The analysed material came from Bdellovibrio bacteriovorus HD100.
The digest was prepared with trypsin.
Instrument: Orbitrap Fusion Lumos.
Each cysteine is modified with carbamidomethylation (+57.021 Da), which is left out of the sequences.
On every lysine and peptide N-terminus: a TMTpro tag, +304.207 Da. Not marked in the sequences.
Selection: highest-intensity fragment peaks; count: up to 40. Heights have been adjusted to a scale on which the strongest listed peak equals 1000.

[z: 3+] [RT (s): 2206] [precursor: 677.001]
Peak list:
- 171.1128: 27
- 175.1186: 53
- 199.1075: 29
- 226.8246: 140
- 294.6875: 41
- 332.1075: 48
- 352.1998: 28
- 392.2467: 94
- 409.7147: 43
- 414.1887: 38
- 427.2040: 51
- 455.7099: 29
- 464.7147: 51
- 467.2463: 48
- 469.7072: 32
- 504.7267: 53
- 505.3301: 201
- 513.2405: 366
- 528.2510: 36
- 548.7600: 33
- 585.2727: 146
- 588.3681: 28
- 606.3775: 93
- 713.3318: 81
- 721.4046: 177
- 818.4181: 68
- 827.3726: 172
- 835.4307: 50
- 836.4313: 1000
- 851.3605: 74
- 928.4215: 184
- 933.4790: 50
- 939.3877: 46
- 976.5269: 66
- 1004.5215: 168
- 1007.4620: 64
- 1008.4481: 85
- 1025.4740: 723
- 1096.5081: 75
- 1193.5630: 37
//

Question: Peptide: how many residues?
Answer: 16 amino acid residues.

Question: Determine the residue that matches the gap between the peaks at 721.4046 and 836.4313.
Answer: The observed gap, 115.0267, agrees with the residue mass of aspartate (D), 115.0269.

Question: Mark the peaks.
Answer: 175.12 -> y1 +R, 427.20 -> y3 +HD, 528.25 -> y4 +T, 585.27 -> y5 +G, 713.33 -> y6 +Q, 827.37 -> y7 +N, 414.19 -> y7++, 928.42 -> y8 +T, 464.71 -> y8++, 1025.47 -> y9 +P, 513.24 -> y9++, 1096.51 -> y10 +A, 548.76 -> y10++, 1193.56 -> y11 +P, 392.25 -> b1 +S, 505.33 -> b2 +L, 606.38 -> b3 +T, 721.40 -> b4 +D, 836.43 -> b5 +D, 933.48 -> b6 +P, 1004.52 -> b7 +A, 455.71 -> y8-H2O++, 1007.46 -> y9-H2O, 1008.45 -> y9-NH3, 504.73 -> y9-NH3++, 588.37 -> b3-H2O, 818.42 -> b5-H2O, 976.53 -> a7, 171.11 -> internal PT-CO, 199.11 -> internal PT, 332.11 -> internal TDD

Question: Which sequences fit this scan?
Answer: SLTDDPAPTNQGTHDR
Reliability: 99%

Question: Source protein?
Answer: Cation efflux system protein (Bd0368, Q6MQU1), residues 323 to 338.

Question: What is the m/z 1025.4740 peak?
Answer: At m/z 1025.4740: y9, corresponding to the last 9 residues (PTNQGTHDR), charge 1+.

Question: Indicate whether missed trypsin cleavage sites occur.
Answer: Zero missed sites.